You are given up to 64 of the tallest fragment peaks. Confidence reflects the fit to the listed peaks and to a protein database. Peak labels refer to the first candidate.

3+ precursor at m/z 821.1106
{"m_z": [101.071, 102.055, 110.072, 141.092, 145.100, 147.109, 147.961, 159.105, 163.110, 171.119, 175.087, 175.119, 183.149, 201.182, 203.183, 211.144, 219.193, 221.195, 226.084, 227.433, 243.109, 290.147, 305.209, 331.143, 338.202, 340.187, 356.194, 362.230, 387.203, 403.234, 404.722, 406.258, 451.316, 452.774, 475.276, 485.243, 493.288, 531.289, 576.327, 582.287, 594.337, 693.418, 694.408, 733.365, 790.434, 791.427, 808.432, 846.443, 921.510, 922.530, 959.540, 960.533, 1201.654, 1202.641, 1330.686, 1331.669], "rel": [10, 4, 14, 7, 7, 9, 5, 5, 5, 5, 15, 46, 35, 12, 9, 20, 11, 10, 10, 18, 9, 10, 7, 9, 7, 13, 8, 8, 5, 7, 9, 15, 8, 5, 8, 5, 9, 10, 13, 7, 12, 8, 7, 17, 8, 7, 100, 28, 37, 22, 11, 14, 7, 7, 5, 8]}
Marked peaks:
101.071	immonium Q
102.055	immonium E
175.119	y(1)
183.149	int. LP-CO
211.144	int. LP
243.109	int. NQ
290.147	y(2)
331.143	int. W(ox)Q
340.187	int. PIE
356.194	int. NQL
403.234	y(3)
406.258	b(1)
475.276	b(2)-H2O
493.288	b(2)
531.289	y(4)
576.327	b(3)-H2O
582.287	int. PIENQ
594.337	b(3)
693.418	b(4)
733.365	y(5)
790.434	b(5)-H2O
808.432	b(5)
846.443	y(6)
921.510	b(6)
959.540	y(7)
1201.654	y(9)
1330.686	y(10)
Proposed peptides:
  (itraq8)-TSTVDLPIENQLLW(ox)QIDR, probability 0.90
Modified residues: an iTRAQ 8-plex tag on the N-terminus and oxidation on W14; Precursor mass error: -2.7 ppm; Share of listed intensity explained: 64%; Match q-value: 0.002; Neutral mass: 2460.310 Da

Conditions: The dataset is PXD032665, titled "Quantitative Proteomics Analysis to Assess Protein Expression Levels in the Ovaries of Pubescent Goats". Taxon: Capra hircus. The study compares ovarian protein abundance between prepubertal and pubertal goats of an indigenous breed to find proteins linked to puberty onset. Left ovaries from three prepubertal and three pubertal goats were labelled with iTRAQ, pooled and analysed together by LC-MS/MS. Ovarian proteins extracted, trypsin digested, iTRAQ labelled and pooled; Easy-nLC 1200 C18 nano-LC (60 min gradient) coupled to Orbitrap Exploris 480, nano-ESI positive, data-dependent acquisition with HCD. Sample conditions: strain: Anhui white goat; material: ovary; itraq mix: prepubertal and pubertal ovaries. Proteolytic enzyme: trypsin.